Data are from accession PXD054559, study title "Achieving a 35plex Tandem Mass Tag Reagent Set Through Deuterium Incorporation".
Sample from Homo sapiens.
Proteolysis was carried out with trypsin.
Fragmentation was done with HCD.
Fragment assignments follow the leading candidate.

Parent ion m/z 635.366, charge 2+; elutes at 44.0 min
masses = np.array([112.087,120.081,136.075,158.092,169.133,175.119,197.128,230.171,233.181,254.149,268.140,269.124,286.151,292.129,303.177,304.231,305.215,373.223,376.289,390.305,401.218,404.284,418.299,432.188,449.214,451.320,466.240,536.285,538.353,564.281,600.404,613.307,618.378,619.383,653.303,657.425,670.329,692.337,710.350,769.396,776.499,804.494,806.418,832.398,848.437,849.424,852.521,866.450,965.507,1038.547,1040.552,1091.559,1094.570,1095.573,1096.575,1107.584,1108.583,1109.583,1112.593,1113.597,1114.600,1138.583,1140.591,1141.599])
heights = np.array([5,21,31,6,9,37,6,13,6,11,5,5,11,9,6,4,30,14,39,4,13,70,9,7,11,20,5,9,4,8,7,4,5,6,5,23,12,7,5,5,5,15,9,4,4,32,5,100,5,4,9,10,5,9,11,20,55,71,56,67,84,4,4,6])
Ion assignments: 175.119 (y1), 303.177 (y2), 466.240 (y3), 613.307 (y4), 670.329 (y5), 769.396 (y6), 866.450 (y7), 404.284 (b1), 600.404 (b3), 657.425 (b4), 804.494 (b5), 158.092 (y1-NH3), 286.151 (y2-NH3), 449.214 (y3-NH3), 653.303 (y5-NH3), 849.424 (y7-NH3), 376.289 (a1), 776.499 (a5), 254.149 (int. PVG), 401.218 (int. PVGF), 564.281 (int. PVGFY), 692.337 (int. PVGFYQ), 112.087 (immonium R-NH3), 120.081 (immonium F), 136.075 (immonium Y), 305.215 (tag ion)
Proposed sequence: [TMTpro]-VPVGFYQR (prob. 0.99)
Mods: a TMTpro tag on the N-terminus
Monoisotopic mass: 1268.7202 Da
Cleavages seen: 7 of 7
From protein: Phosphorylase b kinase regulatory subunit alpha, liver isoform (PHKA2, P46019)
Residues the ladder does not order: none